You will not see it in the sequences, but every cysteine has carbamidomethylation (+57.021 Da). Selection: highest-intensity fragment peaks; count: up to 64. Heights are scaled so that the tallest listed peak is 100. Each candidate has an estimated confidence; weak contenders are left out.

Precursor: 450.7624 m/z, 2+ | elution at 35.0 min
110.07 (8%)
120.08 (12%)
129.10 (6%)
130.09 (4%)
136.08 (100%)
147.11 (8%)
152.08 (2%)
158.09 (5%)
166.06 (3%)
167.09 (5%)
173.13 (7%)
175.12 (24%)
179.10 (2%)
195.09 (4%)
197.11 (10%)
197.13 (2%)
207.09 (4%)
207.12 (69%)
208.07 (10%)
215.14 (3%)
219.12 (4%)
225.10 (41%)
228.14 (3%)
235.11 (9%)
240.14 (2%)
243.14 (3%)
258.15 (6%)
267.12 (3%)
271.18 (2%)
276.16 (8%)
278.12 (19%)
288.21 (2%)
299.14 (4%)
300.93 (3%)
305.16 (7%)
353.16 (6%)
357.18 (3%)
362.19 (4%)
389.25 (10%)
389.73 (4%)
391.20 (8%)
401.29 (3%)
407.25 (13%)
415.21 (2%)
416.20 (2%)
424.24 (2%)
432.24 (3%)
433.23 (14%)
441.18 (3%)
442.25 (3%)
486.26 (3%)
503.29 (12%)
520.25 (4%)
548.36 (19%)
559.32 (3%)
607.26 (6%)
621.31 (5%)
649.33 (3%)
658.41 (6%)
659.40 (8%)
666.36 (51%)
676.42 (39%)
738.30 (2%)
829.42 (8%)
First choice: SHQFLIR [firm]
Molecular formula: C41H65N13O10
Theoretical neutral mass: 899.4977 Da
Matched intensity: 30%
Backbone bonds with an ion: 6 of 6
Taxon: Brochothrix thermosphacta
Stretches of unproven order: none
Peak identities: immonium H = 110.07; immonium F = 120.08; y1-NH3+ = 158.09; y1+ = 175.12; a2+ = 197.11; b2-H2O+ = 207.09; b2+ = 225.10; y2-NH3+ = 271.18; y2+ = 288.21; b3+ = 353.16; y3+ = 401.29; y6++ = 407.25; parent-NH3++ = 442.25; y4+ = 548.36; y5-NH3+ = 659.40; y5+ = 676.42

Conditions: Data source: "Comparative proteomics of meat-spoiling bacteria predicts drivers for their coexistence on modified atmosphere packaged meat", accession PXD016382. Recorded for this sample: material: bacterial cells; medium: meat simulation medium; time: exponential growth phase. Proteolytic enzyme: trypsin. Which instrument and fragmentation? Q Exactive HF-X and HCD.